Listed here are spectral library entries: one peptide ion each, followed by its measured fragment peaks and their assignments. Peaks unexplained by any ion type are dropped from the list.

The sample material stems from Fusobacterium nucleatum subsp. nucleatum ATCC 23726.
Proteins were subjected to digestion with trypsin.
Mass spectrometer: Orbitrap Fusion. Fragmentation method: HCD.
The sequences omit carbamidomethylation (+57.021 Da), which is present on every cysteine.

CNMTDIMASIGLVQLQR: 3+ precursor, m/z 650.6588
  m=158.092 h=3 <y(1)-NH3>
  m=171.113 h=5 <IG internal>
  m=173.128 h=8 <SI-CO internal>
  m=175.119 h=15 <y(1)>
  m=201.123 h=5 <SI internal>
  m=228.134 h=6 <VQ internal>
  m=242.150 h=4 <QL internal>
  m=258.054 h=2 <b(2)-NH3>
  m=258.145 h=3 <SIG internal>
  m=270.182 h=2 <GLV internal>
  m=275.081 h=11 <b(2)>
  m=284.197 h=2 <IGL internal>
  m=286.151 h=5 <y(2)-NH3>
  m=303.178 h=8 <y(2)>
  m=330.166 h=2 <TDI internal>
  m=341.219 h=2 <LVQ internal>
  m=348.123 h=3 <MTD internal>
  m=398.240 h=2 <GLVQ internal>
  m=399.236 h=4 <y(3)-NH3>
  m=406.122 h=8 <b(3)>
  m=416.262 h=12 <y(3)>
  m=461.207 h=2 <MTDI internal>
  m=507.170 h=3 <b(4)>
  m=526.310 h=3 <y(4)-H2O>
  m=527.296 h=5 <y(4)-NH3>
  m=544.321 h=29 <y(4)>
  m=604.187 h=5 <b(5)-H2O>
  m=605.172 h=4 <b(5)-NH3>
  m=622.197 h=16 <b(5)>
  m=643.390 h=35 <y(5)>
  m=707.287 h=5 <a(6)>
  m=717.271 h=4 <b(6)-H2O>
  m=718.256 h=10 <b(6)-NH3>
  m=735.282 h=22 <b(6)>
  m=756.474 h=15 <y(6)>
  m=796.469 h=7 <y(7)-NH3>
  m=813.496 h=100 <y(7)>
  m=848.314 h=2 <b(7)-H2O>
  m=849.296 h=4 <b(7)-NH3>
  m=866.322 h=6 <b(7)>
  m=926.580 h=13 <y(8)>
  m=1006.380 h=4 <b(9)-H2O>
  m=1013.612 h=17 <y(9)>
  m=1024.392 h=2 <b(9)>
  m=1084.649 h=9 <y(10)>
Estimated confidence: almost certain, 99%

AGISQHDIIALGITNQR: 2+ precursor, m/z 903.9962
  m=173.129 h=10 <IS-CO internal>
  m=175.119 h=40 <y(1)>
  m=201.124 h=22 <IS internal>
  m=229.119 h=12 <DI internal>
  m=242.151 h=21 <b(3)>
  m=253.094 h=31 <HD internal>
  m=258.146 h=10 <GIS internal>
  m=286.152 h=9 <y(2)-NH3>
  m=311.172 h=12 <b(4)-H2O>
  m=329.184 h=19 <b(4)>
  m=366.179 h=11 <HDI internal>
  m=468.186 h=20 <SQHD internal>
  m=518.270 h=16 <y(4)>
  m=566.306 h=18 <a(6)>
  m=594.302 h=18 <b(6)>
  m=675.881 h=15 <y(12)++>
  m=688.376 h=71 <y(6)>
  m=709.329 h=60 <b(7)>
  m=794.413 h=34 <a(8)>
  m=801.460 h=54 <y(7)>
  m=822.414 h=29 <b(8)>
  m=872.497 h=100 <y(8)>
  m=935.498 h=22 <b(9)>
  m=985.581 h=85 <y(9)>
  m=1006.533 h=12 <b(10)>
  m=1098.665 h=75 <y(10)>
  m=1213.692 h=90 <y(11)>
  m=1350.751 h=56 <y(12)>
  m=1478.808 h=10 <y(13)>
Estimated confidence: almost certain, 99%

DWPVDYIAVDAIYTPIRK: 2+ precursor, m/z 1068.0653
  m=159.092 h=7 <imm. W>
  m=274.119 h=28 <a(2)>
  m=284.104 h=9 <b(2)-H2O>
  m=286.140 h=11 <AVD internal>
  m=302.114 h=39 <b(2)>
  m=312.156 h=100 <PVD internal>
  m=392.183 h=37 <DYI internal>
  m=399.167 h=11 <b(3)>
  m=463.221 h=7 <DYIA internal>
  m=475.220 h=41 <PVDY internal>
  m=496.325 h=9 <y(4)-NH3>
  m=513.352 h=21 <y(4)>
  m=588.304 h=11 <PVDYI internal>
  m=614.401 h=10 <y(5)>
  m=659.342 h=13 <PVDYIA internal>
  m=777.464 h=16 <y(6)>
  m=890.547 h=8 <y(7)>
  m=961.584 h=43 <y(8)>
  m=1076.611 h=32 <y(9)>
  m=1077.615 h=40 <y(9) isotope>
  m=1175.676 h=21 <y(10)>
  m=1176.681 h=28 <y(10) isotope>
  m=1246.717 h=47 <y(11)>
  m=1359.802 h=16 <y(12)>
  m=1522.866 h=8 <y(13)>
  m=1637.894 h=9 <y(14)>
Estimated confidence: almost certain, 99%